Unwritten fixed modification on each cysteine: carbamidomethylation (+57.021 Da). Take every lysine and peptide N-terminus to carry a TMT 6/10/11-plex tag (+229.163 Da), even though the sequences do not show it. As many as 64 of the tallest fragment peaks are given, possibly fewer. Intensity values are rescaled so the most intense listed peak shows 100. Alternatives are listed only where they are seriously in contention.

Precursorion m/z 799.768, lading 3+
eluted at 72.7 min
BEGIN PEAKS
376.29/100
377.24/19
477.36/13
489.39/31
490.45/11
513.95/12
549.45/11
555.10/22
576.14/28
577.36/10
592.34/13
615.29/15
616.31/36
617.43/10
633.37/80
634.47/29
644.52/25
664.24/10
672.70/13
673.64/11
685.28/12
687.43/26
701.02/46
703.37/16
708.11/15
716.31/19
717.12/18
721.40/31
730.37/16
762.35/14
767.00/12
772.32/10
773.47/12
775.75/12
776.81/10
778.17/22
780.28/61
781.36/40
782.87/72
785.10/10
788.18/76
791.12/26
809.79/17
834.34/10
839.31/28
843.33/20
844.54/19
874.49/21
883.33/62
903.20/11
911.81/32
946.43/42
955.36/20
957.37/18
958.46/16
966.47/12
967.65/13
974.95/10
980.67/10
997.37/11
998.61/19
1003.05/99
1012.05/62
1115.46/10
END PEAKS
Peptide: TATINLNSANDSWFGSLK (prob. 99%)
Bond coverage: 13 of 17
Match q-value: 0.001
Source protein: Tight junction protein 2 (TJP2, Q9UDY2)
Neutral mass: 2396.282 Da
Termini: one end was not made by the enzyme
Residues the ladder does not order: T1-A2, T3-I4, S8-A9, N10-D11
Fragment annotation: y1 (376.29), y1 13C (377.24), y2 (489.39), y2 13C (490.45), b9-H2O^2 (549.45), y3 (576.14), b10^2 or y4-H2O (615.29), b4 (616.31), b4 13C (617.43), y4 (633.37), y4 13C (634.47), b11^2 (672.70), b12^2 (716.31), b5 (730.37), y12^2 (778.17), y5 (780.28), y5 13C (781.36), y13^2 (834.34), b6 (843.33), b14^2 (883.33), b15^2 (911.81), b7 (957.37), y6 (966.47), y16^2 (998.61), b9 (1115.46)

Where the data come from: The sample material stems from Homo sapiens. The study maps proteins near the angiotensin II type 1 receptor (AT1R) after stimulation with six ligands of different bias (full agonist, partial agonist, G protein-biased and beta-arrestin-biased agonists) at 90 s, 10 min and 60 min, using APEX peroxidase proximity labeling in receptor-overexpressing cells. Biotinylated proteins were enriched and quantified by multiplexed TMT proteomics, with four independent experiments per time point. Sample conditions: material: cells (streptavidin-enriched proximity-labeled proteins); genotype: doxycycline-inducible AT1R-APEX overexpression; extract: biotin-streptavidin enrichment; method: TMT multiplexed labeling, Orbitrap. The protein sample was treated with trypsin for digestion. For these spectra the fragmentation method was CID. Fragment m/z values are accurate only to about 0.5.